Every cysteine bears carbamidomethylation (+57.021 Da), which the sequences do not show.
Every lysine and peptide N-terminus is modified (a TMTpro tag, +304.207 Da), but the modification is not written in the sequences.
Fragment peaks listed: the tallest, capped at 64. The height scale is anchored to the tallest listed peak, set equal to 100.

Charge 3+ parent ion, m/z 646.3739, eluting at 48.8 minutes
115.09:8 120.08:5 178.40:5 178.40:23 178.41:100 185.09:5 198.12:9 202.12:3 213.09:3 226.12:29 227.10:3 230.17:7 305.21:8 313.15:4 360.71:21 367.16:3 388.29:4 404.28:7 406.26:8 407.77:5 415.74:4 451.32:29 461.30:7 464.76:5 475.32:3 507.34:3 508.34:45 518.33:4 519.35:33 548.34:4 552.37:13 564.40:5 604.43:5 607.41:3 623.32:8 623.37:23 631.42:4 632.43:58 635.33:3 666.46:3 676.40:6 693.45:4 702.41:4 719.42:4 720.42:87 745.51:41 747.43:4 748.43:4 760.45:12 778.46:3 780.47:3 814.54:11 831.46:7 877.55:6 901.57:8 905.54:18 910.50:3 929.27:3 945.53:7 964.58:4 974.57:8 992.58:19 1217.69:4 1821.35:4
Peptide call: TLLLCSPQPDGK [almost certain, 99%]
Mods: only the fixed ones; Elemental formula: C73[13C]14H147N17[15N]4O25S; Calculated mass: 1936.0949 Da; Precursor mass error: +2.6 ppm; Backbone bonds with an ion: 10 of 11; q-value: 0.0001; From protein: tRNA-splicing endonuclease subunit Sen34 (TSEN34, Q9BSV6); Position in protein: 287-298; Stretches of unproven order: P7-Q8
Assigned peaks:
451.32  y1+
508.34  y2+
623.37  y3+
720.42  y4+
360.71  y4++
945.53  y6+
406.26  b1+
519.35  b2+
632.43  b3+
745.51  b4+
905.54  b5+
992.58  b6+
1217.69  b8+
702.41  y4-H2O+
831.46  y5-NH3+
415.74  y5-H2O++
464.76  y6-NH3++
974.57  b6-H2O+
604.43  a3+
877.55  a5+
964.58  a6+
185.09  internal SP
198.12  internal PQ-CO
213.09  internal PD
226.12  internal PQ
313.15  internal SPQ
305.21  intact tag

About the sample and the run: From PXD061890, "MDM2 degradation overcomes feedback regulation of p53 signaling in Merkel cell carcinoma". The sample is from Homo sapiens. Proteolysis: trypsin. Note that the data were acquired on Orbitrap Fusion Lumos with HCD fragmentation.